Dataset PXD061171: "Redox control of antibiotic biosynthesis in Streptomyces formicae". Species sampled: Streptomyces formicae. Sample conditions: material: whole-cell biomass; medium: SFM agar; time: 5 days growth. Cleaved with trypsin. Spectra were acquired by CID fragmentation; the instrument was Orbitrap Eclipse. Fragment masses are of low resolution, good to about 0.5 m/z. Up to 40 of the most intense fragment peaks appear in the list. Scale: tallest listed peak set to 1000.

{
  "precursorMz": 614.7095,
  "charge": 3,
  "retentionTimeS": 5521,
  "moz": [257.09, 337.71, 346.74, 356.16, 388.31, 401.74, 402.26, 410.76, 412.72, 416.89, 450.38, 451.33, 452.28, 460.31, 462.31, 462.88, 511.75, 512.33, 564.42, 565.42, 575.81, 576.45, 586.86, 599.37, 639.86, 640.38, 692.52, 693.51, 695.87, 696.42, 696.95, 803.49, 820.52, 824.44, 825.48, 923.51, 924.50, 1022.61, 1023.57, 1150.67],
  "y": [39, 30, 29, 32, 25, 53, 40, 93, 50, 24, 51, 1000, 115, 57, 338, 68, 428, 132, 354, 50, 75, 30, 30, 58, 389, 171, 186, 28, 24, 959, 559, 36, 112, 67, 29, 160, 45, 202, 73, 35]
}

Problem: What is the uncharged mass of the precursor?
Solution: First m/z − 1.00728, then × 3: 1841.107 Da.

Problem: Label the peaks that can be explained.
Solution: 346.74 = y_3++, 410.76 = y_4++, 451.33 = y_1, 460.31 = y_5++, 462.31 = b_5++, 511.75 = b_6++, 564.42 = y_2, 565.42 = y_2 M+1, 575.81 = b_7++, 599.37 = b_2, 639.86 = b_8++, 692.52 = y_3, 693.51 = y_3 M+1, 695.87 = y_9++, 696.42 = b_3 or b_9++, 803.49 = y_4-NH3, 820.52 = y_4, 824.44 = b_4, 825.48 = b_4 M+1, 923.51 = b_5, 924.50 = b_5 M+1, 1022.61 = b_6, 1023.57 = b_6 M+1, 1150.67 = b_7

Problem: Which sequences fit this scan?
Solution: [TMTpro]-FFPQVVQQLK[TMTpro] (high, 99%)

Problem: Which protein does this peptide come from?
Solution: Glucose-6-phosphate 1-dehydrogenase (zwf, A0A291Q587), residues 103 to 112.

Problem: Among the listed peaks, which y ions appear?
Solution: y1, y2, y3, y4, y5 and y9.

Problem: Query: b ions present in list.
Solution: b2, b4, b5, b6, b7 and b8.

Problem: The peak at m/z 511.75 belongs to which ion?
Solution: m/z: 511.75 | Ion: b_6++ | Description: the first 6 residues (FFPQVV), charge 2+